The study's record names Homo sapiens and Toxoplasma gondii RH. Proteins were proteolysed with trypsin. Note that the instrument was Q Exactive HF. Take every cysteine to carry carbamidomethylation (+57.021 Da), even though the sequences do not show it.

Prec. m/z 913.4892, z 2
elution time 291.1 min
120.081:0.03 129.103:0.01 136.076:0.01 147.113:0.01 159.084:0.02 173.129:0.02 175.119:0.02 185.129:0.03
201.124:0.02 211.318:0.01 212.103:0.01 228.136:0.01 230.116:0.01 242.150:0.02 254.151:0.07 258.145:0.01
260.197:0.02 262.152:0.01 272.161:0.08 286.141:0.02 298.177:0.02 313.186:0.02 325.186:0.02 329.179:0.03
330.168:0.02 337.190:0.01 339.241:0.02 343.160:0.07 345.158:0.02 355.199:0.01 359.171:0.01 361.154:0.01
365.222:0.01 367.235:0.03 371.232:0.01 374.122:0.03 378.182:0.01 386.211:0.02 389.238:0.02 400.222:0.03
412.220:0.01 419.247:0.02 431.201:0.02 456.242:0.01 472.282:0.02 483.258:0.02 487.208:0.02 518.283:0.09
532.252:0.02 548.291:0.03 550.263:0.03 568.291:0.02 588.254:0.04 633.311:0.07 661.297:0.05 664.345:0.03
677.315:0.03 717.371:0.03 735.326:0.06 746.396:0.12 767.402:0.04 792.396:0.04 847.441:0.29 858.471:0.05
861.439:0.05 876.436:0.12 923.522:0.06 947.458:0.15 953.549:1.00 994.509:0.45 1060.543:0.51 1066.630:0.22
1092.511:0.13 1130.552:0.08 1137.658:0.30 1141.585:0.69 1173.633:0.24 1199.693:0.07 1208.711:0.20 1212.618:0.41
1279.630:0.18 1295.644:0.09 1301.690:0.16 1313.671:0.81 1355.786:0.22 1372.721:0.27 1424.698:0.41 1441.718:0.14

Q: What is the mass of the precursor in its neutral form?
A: M = (m/z − 1.00728) × 2 = 1824.964 Da.

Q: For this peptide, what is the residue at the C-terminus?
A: It is lysine (K).

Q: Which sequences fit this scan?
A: LASLQTAFFTLDEEIK 0.99

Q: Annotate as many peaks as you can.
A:
mz,ion
147.113,y1
260.197,y2
389.238,y3
518.283,y4
633.311,y5
746.396,y6
847.441,y7
994.509,y8
1141.585,y9
1212.618,y10
1313.671,y11
1441.718,y12
185.129,b2
272.161,b3
129.103,y1-H2O
371.232,y3-H2O
1295.644,y11-H2O
1424.698,y12-NH3
254.151,b3-H2O
367.235,b4-H2O
173.129,int. SL-CO
201.124,int. SL
212.103,int. QT-H2O
230.116,int. QT
242.150,int. LQ
330.168,int. TLD
374.122,int. DEE
400.222,int. ASLQ
487.208,int. LDEE
120.081,immonium F

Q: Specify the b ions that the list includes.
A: b2 and b3.

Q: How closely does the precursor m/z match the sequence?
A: Against the calculated m/z of 913.4827, the error is +7.1 ppm.

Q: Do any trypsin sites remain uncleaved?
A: Missed cleavages: none.

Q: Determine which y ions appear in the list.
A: y1, y2, y3, y4, y5, y6, y7, y8, y9, y10, y11 and y12.